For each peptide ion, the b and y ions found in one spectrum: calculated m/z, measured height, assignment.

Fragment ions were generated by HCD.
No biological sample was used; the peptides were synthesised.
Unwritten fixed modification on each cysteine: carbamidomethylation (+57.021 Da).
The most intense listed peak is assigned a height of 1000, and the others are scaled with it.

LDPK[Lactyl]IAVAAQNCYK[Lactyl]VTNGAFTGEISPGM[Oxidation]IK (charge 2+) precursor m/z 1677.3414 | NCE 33
(561.31 1000) (y5) | (526.29 613) (b4) | (648.34 607) (y6) | (710.41 586) (b6) | (809.48 451) (b7) | (639.37 380) (b5) | (464.25 291) (y4)

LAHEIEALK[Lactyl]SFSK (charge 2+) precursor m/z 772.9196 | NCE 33
(147.11 1000) (y1) | (680.86 549) (y11++) | (1077.59 517) (b9) | (981.53 369) (y8) | (322.19 356) (b3) | (451.23 339) (b4) | (1223.65 339) (y10) | (1094.61 300) (y9) |
(468.25 253) (y4) | (764.39 213) (b7) | (852.48 189) (y7) | (234.14 134) (y2) | (693.36 114) (b6) | (668.36 98) (y5) | (781.45 81) (y6) | (381.21 74) (y3) |
(185.13 71) (b2)

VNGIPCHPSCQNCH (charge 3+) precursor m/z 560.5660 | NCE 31
(648.74 1000) (y10++) | (902.32 604) (y7) | (271.14 540) (b3) | (156.08 343) (y1) | (214.12 248) (b2) | (1296.47 141) (y10) | (520.20 130) (y8++) | (1039.38 116) (y8) |
(790.81 86) (y13++) | (805.27 83) (y6) | (733.79 73) (y12++) | (718.24 64) (y5) | (316.11 61) (y2) | (430.15 56) (y3) | (600.21 35) (y9++) | (558.21 27) (y4) |
(451.67 26) (y7++) | (403.14 21) (y6++) | (1199.41 20) (y9) | (705.28 13) (y11++) | (384.22 11) (b4)

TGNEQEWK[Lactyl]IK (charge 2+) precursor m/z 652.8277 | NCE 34
(646.39 1000) (y4) | (775.43 981) (y5) | (460.31 959) (y3) | (147.11 782) (y1) | (1032.54 686) (y7) | (903.49 674) (y6) | (260.20 616) (y2) | (159.08 512) (b2) |
(273.12 399) (b3) | (402.16 340) (b4) | (1146.58 182) (y8) | (1203.60 158) (y9) | (530.22 51) (b5) | (659.26 47) (b6) | (845.34 45) (b7)

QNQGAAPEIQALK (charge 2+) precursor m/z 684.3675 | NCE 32
(798.47 1000) (y7) | (997.57 476) (y10) | (243.11 414) (b2) | (869.51 388) (y8) | (147.11 215) (y1) | (572.38 173) (y5) | (459.29 164) (y4) | (940.55 162) (y9) |
(371.17 137) (b3) | (331.23 113) (y3) | (570.26 111) (b6) | (399.74 108) (y7++) | (260.20 97) (y2) | (1125.63 84) (y11) | (499.23 80) (b5) | (435.26 51) (y8++) |
(701.42 41) (y6) | (796.36 32) (b8) | (428.19 19) (b4) | (909.44 16) (b9)

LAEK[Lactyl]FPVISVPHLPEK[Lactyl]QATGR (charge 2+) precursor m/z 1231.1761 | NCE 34
(1305.69 1000) (y11) | (958.50 477) (y8) | (1491.79 431) (y13) | (1801.00 394) (y16) | (175.12 181) (y1) | (1404.76 176) (y12) | (514.29 173) (b4) | (661.36 152) (b5) |
(1604.88 109) (y14) | (653.35 106) (y11++) | (1071.58 101) (y9) | (901.00 71) (y16++) | (857.48 71) (b7) | (404.23 68) (y4) | (732.40 65) (y6) | (232.14 61) (y2) |
(1208.64 59) (y10) | (758.41 54) (b6) | (314.17 53) (b3) | (185.13 48) (b2) | (333.19 43) (y3)

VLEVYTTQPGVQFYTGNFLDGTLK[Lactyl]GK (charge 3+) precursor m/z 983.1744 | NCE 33
(342.20 1000) (b3) | (675.40 832) (y6) | (790.43 734) (y7) | (213.16 723) (b2) | (404.25 715) (y3) | (903.51 665) (y8) | (1322.70 560) (y12) | (204.13 535) (y2) |
(1221.65 531) (y11) | (441.27 338) (b4) | (517.33 318) (y4) | (1050.58 289) (y9) | (1485.76 272) (y13) | (1007.52 229) (y18++) | (934.49 200) (b8) | (604.33 181) (b5) |
(1164.63 176) (y10) | (1632.83 158) (y14) | (618.38 112) (y5) | (147.11 95) (y1) | (705.38 84) (b6) | (1122.07 76) (y20++) | (1187.63 59) (b11) | (806.43 48) (b7) |
(1088.56 37) (b10) | (1760.89 35) (y15) | (1315.69 31) (b12) | (611.33 31) (y11++) | (1071.55 16) (y19++) | (1726.87 14) (b15) | (743.38 12) (y13++)

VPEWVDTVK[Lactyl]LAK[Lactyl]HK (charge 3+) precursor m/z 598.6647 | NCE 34
(868.53 1000) (y6) | (668.41 903) (y5) | (555.32 740) (y4) | (1183.67 573) (y9) | (284.17 455) (y2) | (734.91 418) (y11++) | (484.29 404) (y3) | (512.25 261) (b4) |
(434.77 250) (y6++) | (592.34 236) (y9++) | (641.87 233) (y10++) | (827.39 227) (b7) | (197.13 217) (b2) | (967.59 201) (y7) | (1282.74 196) (y10) | (147.11 169) (y1) |
(1068.64 165) (y8) | (799.43 162) (y12++) | (534.82 155) (y8++) | (847.96 155) (y13++) | (326.17 105) (b3) | (334.71 105) (y5++) | (726.35 99) (b6) | (926.46 70) (b8) |
(278.17 64) (y4++) | (611.32 57) (b5) | (1468.82 41) (y11)

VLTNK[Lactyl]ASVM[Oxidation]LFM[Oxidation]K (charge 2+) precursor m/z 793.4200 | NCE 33
(958.47 1000) (y8) | (213.16 759) (b2) | (887.44 725) (y7) | (294.15 447) (y2) | (441.22 418) (y3) | (701.34 355) (y5) | (147.11 294) (y1) | (554.30 293) (y4) |
(1158.59 284) (y9) | (1272.63 224) (y10) | (1373.68 193) (y11) | (628.37 155) (b5) | (314.21 147) (b3) | (428.25 139) (b4) | (800.40 129) (y6) | (579.80 92) (y9++)

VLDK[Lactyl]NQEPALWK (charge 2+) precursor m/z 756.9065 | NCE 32
(614.37 1000) (y5) | (333.19 895) (y2) | (147.11 630) (y1) | (213.16 561) (b2) | (985.51 450) (y8) | (1300.65 325) (y10) | (871.47 261) (y7) | (446.28 260) (y3) |
(528.30 190) (b4) | (743.41 160) (y6) | (593.32 102) (y9++) | (328.19 99) (b3) | (450.23 92) (b7++) | (642.35 85) (b5) | (1185.63 83) (y9) | (517.31 51) (y4) |
(899.45 43) (b7) | (1067.54 36) (b9)

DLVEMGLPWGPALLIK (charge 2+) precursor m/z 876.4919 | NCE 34
(994.61 1000) (y9) | (229.12 632) (b2) | (711.48 241) (y7) | (328.19 185) (b3) | (147.11 141) (y1) | (645.29 126) (b6) | (897.56 123) (y8) | (1164.71 119) (y11) |
(457.23 104) (b4) | (654.45 93) (y6) | (1295.75 82) (y12) | (260.20 77) (y2) | (1107.69 74) (y10) | (373.28 55) (y3)

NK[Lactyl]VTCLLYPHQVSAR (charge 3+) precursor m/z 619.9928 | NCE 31
(794.43 1000) (y7) | (258.14 843) (b4++) | (315.17 815) (b2) | (957.49 650) (y8) | (175.12 550) (y1) | (479.25 319) (y8++) | (697.37 311) (y6) | (560.32 304) (y5) |
(1070.57 215) (y9) | (333.19 197) (y3) | (349.19 195) (y6++) | (397.72 125) (y7++) | (246.16 116) (y2) | (1183.66 106) (y10) | (535.79 95) (y9++) | (394.70 80) (b6++) |
(515.28 70) (b4) | (432.26 60) (y4) | (532.78 38) (b8++)

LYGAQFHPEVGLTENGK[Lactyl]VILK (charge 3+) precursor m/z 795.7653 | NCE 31
(277.15 1000) (b2) | (1055.07 750) (y19++) | (147.11 731) (y1) | (1136.60 698) (y20++) | (1073.62 607) (y9) | (1568.89 594) (y14) | (843.53 524) (y7) | (260.20 495) (y2) |
(334.18 446) (b3) | (373.28 391) (y3) | (817.40 366) (b7) | (600.30 355) (b11++) | (972.57 327) (y8) | (1243.73 299) (y11) | (784.95 239) (y14++) | (472.35 229) (y4) |
(729.49 175) (y6) | (533.27 170) (b5) | (672.47 151) (y5) | (486.79 92) (y8++) | (593.86 84) (y10++) | (1542.76 80) (b14) | (914.45 71) (b8) | (1043.49 71) (b9) |
(707.36 67) (b13++) | (622.37 56) (y11++) | (1026.56 56) (y18++) | (1342.79 55) (y12) | (828.90 53) (b15++) | (1312.67 47) (b12) | (927.01 46) (y16++) | (957.47 46) (b17++) |
(187.14 38) (y3++) | (457.73 36) (b8++) | (1713.82 35) (b16) | (1199.58 32) (b11) | (409.20 21) (b7++) | (405.21 14) (b4) | (1142.56 12) (b10) | (537.31 9) (y9++)